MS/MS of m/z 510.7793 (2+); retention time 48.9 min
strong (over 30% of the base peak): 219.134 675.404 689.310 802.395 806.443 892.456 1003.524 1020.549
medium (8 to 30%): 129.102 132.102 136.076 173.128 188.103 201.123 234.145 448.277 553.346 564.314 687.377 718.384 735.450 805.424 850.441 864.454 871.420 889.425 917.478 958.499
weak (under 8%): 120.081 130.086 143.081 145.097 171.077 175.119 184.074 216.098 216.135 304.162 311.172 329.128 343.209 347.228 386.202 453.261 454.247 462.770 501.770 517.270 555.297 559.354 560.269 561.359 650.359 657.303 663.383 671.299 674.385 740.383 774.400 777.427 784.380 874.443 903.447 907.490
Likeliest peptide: KSMDAIRSL (very high)
Mods: none
Molecular formula: C42H77N13O14S
Calculated mass: 1019.5434 Da
Explained intensity: 30%
Bonds covered: 6 of 8
Taxon: Homo sapiens
Residues the ladder does not order: A5-R7
Fragment assignments: 132.102 = y1; 219.134 = y2; 559.354 = y5; 674.385 = y6; 805.424 = y7; 892.456 = y8; 216.135 = b2; 201.123 = y2-18; 874.443 = y8-18; 501.770 = prec-18^2+; 1020.549 = prec

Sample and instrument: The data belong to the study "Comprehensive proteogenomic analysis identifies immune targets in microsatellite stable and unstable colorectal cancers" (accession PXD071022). Sample species: Homo sapiens. The sample: material: primary tumor tissue (colon); clinical group: gastrointestinal stromal tumor; extract: HLA class I peptides (W6/32 immunoprecipitation). Digestion protocol: none (no protease). Recorded on Orbitrap Ascend.